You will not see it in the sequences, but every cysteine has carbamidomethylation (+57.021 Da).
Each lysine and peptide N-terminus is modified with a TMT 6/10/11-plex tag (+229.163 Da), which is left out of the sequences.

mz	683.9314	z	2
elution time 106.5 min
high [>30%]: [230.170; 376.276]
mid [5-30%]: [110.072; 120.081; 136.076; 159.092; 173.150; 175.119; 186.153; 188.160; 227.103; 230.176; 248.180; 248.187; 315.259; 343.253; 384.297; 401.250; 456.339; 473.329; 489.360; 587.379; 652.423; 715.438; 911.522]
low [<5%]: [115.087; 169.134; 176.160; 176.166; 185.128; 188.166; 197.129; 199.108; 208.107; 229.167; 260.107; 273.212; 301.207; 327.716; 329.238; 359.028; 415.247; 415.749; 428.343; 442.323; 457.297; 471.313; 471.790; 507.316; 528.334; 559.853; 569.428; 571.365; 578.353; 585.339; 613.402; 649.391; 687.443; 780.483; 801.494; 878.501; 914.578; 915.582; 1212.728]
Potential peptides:
#1 LIMQYLK (99%)
PTMs: only the fixed ones
Formula: C59[13C]8H113N11[15N]2O14S
Calculated mass: 1365.8460 Da
Precursor error: +1.7 ppm
Cleavages seen: 6 of 6
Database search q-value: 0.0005
Protein: WD40 repeat-containing protein SMU1 (SMU1, Q2TAY7)
Position in protein: 13-19
Order not fixed by the main ion series: none
Marked peaks: 136.076 imm. Y, 230.170 whole tag, 315.259 a1, 343.253 b1, 376.276 y1, 428.343 a2, 456.339 b2, 489.360 y2, 587.379 b3, 652.423 y3, 687.443 a4, 715.438 b4, 780.483 y4, 878.501 b5, 911.522 y5

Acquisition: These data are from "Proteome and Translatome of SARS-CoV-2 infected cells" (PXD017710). The sample was prepared from Homo sapiens. The sample: run type: fraction series; material: cells; fraction: 8. Proteins were digested with trypsin. Mass spectrometer Q Exactive HF, fragmentation HCD.